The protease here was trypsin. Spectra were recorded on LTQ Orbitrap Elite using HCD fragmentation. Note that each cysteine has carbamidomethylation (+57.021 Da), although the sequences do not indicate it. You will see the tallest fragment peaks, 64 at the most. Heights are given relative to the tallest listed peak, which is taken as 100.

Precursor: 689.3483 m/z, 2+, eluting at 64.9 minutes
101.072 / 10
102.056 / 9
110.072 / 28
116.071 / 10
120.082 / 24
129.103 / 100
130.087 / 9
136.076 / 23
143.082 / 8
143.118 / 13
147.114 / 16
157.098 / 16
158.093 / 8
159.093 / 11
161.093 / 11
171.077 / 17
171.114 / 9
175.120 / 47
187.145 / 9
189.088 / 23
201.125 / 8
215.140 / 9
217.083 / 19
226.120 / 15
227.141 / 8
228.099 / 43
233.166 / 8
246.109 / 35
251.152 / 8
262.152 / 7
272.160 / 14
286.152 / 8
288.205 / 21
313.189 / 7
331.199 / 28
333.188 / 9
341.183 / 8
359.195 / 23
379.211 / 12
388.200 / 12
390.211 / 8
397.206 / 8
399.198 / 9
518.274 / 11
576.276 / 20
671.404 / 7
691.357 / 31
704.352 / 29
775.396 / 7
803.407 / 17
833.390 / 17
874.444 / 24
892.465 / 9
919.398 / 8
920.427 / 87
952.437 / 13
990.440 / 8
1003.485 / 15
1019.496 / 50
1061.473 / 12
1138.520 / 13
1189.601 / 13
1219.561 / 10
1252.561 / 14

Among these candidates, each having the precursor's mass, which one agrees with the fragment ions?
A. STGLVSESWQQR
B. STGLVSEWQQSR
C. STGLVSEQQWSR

Answer: B

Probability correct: 0.99
Assignments:
imm(Q)	101.07
imm(E)	102.06
y1-NH3	158.09
imm(W)	159.09
a2	161.09
b2-H2O	171.08
y1	175.12
b2	189.09
b3-H2O	228.10
b3	246.11
y2	262.15
TGL internal	272.16
a4	331.20
b4-H2O	341.18
b4	359.20
y3	390.21
y4	518.27
y5	704.35
y6	833.39
y7	920.43
y8	1019.50
y10	1189.60